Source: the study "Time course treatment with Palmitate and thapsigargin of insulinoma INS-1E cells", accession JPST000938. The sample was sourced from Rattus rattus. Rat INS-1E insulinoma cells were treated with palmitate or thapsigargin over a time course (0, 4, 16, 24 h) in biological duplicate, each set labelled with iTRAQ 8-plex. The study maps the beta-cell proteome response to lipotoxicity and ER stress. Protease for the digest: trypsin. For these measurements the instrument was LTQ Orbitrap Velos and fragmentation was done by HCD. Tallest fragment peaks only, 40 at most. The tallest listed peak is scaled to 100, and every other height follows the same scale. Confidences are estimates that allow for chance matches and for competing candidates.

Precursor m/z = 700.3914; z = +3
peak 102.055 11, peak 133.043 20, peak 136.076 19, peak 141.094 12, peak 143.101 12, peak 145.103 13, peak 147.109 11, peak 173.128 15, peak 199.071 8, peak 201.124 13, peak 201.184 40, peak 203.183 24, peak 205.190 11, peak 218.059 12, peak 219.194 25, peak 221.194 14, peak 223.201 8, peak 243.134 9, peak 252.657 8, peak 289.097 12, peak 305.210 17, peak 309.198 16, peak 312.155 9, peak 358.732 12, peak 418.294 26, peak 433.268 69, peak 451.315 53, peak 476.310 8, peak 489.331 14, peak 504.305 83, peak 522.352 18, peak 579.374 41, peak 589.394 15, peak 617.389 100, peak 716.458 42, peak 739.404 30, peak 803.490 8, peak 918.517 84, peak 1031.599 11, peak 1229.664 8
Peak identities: b3 617.389, b6 918.517, b2 504.305, b1 433.268, y1 451.315, b4 716.458, y3 579.374, y4 739.404, imm(C(cam)) 133.043, y2 522.352, intact tag 305.210, internal-SI-CO 173.128, a3 589.394, internal-SI 201.124, internal-C[Carbamidomethyl]G 218.059, internal-C[Carbamidomethyl]GA 289.097, b7 1031.599, imm(E) 102.055, internal-LE 243.134, b5 803.490, b9-H2O 1229.664, a2 476.310
Peptide: [iTRAQ8plex]-QALVSDLESIC[Carbamidomethyl]GAK[iTRAQ8plex] (almost certain, 99%)
PTMs: an iTRAQ 8-plex tag on the N-terminus, carbamidomethylation on C11 and an iTRAQ 8-plex tag on K14
Monoisotopic mass: 2098.1554 Da
Share of listed intensity explained: 71%
Protein match: Tripartite motif-containing protein 3 (Trim3, O70277)
Residues: 217-230